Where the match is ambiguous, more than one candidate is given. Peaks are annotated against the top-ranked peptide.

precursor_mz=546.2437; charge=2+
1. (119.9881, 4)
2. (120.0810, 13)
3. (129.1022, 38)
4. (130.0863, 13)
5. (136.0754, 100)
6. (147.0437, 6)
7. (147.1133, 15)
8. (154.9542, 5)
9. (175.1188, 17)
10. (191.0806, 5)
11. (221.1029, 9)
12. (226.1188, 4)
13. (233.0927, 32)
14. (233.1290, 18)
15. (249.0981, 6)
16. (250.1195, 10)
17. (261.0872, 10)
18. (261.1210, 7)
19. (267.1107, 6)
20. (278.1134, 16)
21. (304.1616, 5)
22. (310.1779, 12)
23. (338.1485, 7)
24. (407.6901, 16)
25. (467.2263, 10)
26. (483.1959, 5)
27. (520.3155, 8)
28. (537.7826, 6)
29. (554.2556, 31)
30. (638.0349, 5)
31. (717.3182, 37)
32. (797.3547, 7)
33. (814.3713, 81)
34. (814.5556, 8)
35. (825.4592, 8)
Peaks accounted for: [(175.1188, "y1 +R"), (304.1616, "y2 +E"), (467.2263, "y3 +Y"), (554.2556, "y4 +S"), (717.3182, "y5 +Y"), (814.3713, "y6 +P"), (407.6901, "y6 2+"), (278.1134, "b2 +YN"), (261.0872, "b2-NH3"), (250.1195, "a2"), (233.1290, "internal-PY-CO"), (261.1210, "internal-PY"), (136.0754, "immonium Y")]
Best match: YNPYSYER [0.99]
Mods: none
Theoretical neutral mass: 1090.4720 Da
Neutral mass: 1090.473 Da
Order not fixed by the main ion series: Y1-N2

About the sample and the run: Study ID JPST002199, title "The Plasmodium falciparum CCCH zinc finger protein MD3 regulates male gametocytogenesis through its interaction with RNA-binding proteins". Experimental condition: organism: Plasmodium falciparum. Enzyme used for proteolysis: trypsin. The fragments were produced by HCD.